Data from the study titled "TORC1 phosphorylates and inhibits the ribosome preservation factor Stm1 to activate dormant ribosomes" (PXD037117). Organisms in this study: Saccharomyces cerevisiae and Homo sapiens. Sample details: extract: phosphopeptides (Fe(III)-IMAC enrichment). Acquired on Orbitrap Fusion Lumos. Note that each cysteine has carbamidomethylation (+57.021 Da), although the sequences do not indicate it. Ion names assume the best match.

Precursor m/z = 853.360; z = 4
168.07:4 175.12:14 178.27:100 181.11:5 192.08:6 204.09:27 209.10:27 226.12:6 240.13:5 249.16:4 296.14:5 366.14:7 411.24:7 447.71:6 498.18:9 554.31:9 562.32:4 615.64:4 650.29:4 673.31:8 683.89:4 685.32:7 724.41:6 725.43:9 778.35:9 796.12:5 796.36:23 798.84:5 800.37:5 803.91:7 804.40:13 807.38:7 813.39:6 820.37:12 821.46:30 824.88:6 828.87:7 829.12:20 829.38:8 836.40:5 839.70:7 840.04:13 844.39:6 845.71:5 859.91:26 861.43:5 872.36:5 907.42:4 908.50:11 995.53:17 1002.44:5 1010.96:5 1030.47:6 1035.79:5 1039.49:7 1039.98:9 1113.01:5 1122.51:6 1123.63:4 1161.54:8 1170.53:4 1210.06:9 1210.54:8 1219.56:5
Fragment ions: -
Best candidate: not identified
Observed mass: 3409.411 Da